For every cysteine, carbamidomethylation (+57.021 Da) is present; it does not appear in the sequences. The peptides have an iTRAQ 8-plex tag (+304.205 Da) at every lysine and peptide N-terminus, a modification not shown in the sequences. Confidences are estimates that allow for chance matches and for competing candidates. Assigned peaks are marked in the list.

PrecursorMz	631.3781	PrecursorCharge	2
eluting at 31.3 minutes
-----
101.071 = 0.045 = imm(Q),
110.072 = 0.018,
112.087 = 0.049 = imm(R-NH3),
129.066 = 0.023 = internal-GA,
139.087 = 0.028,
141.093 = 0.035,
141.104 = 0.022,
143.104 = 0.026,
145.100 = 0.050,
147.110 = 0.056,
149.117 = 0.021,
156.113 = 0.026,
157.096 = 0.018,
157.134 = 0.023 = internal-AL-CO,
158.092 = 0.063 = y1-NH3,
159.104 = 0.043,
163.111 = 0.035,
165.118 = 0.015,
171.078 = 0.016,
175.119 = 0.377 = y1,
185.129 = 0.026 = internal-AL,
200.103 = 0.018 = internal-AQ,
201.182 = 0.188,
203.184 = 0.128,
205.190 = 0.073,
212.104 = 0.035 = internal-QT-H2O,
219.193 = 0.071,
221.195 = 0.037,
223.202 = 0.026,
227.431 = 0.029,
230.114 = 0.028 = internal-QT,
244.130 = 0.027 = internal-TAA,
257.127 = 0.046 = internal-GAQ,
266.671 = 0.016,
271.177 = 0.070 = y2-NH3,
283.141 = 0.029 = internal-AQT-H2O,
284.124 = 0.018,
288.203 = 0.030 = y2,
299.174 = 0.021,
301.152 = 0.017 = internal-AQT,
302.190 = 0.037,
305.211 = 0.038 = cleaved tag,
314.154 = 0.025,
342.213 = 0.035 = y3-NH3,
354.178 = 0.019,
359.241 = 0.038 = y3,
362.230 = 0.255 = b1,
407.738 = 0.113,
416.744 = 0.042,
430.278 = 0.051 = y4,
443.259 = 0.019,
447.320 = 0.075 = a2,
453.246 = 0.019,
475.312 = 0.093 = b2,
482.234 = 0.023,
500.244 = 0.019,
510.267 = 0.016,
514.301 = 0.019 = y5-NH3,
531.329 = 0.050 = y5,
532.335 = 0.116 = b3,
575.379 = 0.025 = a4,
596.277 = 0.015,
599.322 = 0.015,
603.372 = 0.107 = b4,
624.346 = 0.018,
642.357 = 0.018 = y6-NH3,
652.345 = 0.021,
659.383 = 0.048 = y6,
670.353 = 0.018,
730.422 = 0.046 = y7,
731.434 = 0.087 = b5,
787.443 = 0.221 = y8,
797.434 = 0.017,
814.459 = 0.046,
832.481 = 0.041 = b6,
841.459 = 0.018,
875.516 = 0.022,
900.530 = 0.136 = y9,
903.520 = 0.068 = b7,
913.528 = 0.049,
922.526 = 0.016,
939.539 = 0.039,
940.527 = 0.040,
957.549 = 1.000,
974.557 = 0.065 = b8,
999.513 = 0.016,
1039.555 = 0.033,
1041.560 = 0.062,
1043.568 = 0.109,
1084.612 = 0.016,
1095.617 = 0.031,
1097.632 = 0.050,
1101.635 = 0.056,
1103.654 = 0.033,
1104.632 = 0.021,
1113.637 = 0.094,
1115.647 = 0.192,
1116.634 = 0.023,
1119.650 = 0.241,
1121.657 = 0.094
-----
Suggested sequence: GLGAQTAALR
Certainty: 99%
Competing matches: n/a
Elemental formula: C47[13C]7H96N17[15N]O16
Monoisotopic mass: 1260.7457 Da
Error: -3.2 ppm
Bonds covered: 9 of 9
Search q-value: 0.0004
Neutral mass: 1260.742 Da
Residues whose order the peaks leave open: none

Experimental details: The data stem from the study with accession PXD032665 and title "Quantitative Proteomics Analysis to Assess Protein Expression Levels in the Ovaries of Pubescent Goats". Taxon: Capra hircus. The proteins underwent trypsin digestion. The instrument in this experiment was Q Exactive HF.